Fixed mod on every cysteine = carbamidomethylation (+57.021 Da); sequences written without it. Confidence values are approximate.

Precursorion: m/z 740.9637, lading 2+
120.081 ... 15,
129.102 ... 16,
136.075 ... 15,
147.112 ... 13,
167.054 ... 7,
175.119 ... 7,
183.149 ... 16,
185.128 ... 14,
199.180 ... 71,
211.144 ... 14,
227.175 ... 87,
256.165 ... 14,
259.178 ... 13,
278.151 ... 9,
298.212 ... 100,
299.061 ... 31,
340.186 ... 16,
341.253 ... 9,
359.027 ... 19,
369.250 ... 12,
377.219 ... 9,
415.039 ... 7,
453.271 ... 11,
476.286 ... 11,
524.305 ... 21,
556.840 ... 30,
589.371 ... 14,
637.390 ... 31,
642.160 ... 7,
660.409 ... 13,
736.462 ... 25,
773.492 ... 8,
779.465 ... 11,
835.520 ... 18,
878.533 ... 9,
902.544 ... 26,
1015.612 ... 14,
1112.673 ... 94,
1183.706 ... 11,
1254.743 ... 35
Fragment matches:
ion	m/z
y1	147.112
y2	278.151
y3	377.219
y4	476.286
y5	589.371
y6	660.409
y7	773.492
y8	902.544
y9	1015.612
y10	1112.673
y10²⁺	556.840
y11	1183.706
y12	1254.743
b2	227.175
b3	298.212
b4	369.250
y1-H2O	129.102
a2	199.180
a4	341.253
internal PI-CO	183.149
internal LA	185.128
internal PI	211.144
internal LAA	256.165
internal PIE	340.186
internal PIEL	453.271
internal PIELA	524.305
internal PIELAL	637.390
Interpretation: ILAAPIELALVVMK
Match probability: 0.99
Other contenders: none found
Formula: C70H125N15O17S
Mass error: +2.0 ppm
Backbone bonds with an ion: 12 of 13
Observed mass: 1479.913 Da
Order taken from the database: none

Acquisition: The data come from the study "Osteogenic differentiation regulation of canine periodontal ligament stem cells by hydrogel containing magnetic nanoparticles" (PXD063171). Taxonomy: Canis lupus lupus. Sample conditions: material: periodontal ligament stem cells. Enzyme used for proteolysis: trypsin. Data acquired on Q Exactive.